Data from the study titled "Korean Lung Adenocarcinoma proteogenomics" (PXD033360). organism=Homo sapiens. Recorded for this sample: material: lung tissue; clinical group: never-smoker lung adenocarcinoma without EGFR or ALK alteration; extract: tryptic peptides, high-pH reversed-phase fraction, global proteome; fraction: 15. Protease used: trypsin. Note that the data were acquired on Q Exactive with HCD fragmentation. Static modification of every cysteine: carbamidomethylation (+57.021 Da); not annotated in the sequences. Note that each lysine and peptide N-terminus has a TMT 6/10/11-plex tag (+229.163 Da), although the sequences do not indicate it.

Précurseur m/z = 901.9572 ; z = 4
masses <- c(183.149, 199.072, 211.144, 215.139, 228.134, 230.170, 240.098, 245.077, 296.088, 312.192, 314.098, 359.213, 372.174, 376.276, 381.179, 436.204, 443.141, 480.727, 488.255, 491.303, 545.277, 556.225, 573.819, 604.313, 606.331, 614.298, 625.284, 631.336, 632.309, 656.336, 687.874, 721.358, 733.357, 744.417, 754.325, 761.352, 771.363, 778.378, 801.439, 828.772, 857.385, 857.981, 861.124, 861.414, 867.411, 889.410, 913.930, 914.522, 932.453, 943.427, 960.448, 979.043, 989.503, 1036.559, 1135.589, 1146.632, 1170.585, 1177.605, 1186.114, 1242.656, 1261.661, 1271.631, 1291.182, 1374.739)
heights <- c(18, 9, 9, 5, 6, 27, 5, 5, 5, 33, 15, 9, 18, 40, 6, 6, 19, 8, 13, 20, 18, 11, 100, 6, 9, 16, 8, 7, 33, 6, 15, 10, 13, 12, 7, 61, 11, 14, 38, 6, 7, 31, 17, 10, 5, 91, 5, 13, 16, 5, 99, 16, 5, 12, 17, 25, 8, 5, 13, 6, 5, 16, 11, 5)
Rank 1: EEGSEQAPLM(+15.99)SEDELINIIDGVLRDDDK
Match probability: 99%
Modifications: oxidation on M10; Formula: C146[13C]8H252N36[15N]2O58S; Monoisotopic mass: 3603.7867 Da; Precursor mass error: +3.6 ppm; Intensity explained: 75%; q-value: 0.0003; Protein's organism: Homo sapiens; Precursor neutral mass: 3603.800 Da; Residues whose order the peaks leave open: P8-L9, M10-E12, G21-R24
Assigned peaks: 376.276 [y1] | 491.303 [y2] | 606.331 [y3] | 721.358 [y4] | 1146.632 [y8] | 573.819 [y8^2] | 1261.661 [y9] | 631.336 [y9^2] | 1374.739 [y10] | 687.874 [y10^2] | 744.417 [y11^2] | 801.439 [y12^2] | 857.981 [y13^2] | 914.522 [y14^2] | 979.043 [y15^2] | 1036.559 [y16^2] | 359.213 [b1] | 488.255 [b2] | 545.277 [b3] | 632.309 [b4] | 761.352 [b5] | 889.410 [b6] | 960.448 [b7] | 1170.585 [b9] | 1135.589 [y18-18^2] | 614.298 [b4-18] | 943.427 [b7-17] | 604.313 [a4] | 733.357 [a5] | 861.414 [a6] | 932.453 [a7] | 183.149 [internal PL-28] | 211.144 [internal PL] | 228.134 [internal IN] | 245.077 [internal ED] | 230.170 [cleaved tag]